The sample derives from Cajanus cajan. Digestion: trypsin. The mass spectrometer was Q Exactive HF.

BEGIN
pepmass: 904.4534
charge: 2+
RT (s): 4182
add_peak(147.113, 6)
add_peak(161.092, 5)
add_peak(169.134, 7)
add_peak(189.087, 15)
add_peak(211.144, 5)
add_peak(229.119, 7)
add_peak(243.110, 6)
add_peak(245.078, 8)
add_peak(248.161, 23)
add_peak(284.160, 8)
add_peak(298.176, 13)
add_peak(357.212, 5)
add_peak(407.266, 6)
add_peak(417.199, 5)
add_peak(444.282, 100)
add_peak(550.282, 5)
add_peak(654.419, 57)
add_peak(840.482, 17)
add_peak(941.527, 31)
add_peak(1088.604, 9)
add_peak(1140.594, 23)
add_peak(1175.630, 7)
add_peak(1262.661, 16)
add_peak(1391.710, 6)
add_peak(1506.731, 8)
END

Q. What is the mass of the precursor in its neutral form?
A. 1806.892 Da, where the mass equals 2 times (m/z − 1.00728).

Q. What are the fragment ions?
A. y1 +K at 147.11 | y2 +T at 248.16 | y4 +PV at 444.28 | y6 +PL at 654.42 | y8 +GE at 840.48 | y9 +T at 941.53 | y10 +F at 1088.60 | y11 +S at 1175.63 | y12 +S at 1262.66 | y13 +E at 1391.71 | y14 +D at 1506.73 | b2 +ST at 189.09 | b4 +ID at 417.20 | b3-H2O at 284.16 | a2 at 161.09 | internal PL at 211.14 | internal ID at 229.12 | internal DE at 245.08 | internal PVT at 298.18 | internal PLPV at 407.27

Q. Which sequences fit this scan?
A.
  STIDESSFTGEPLPVTK, 0.99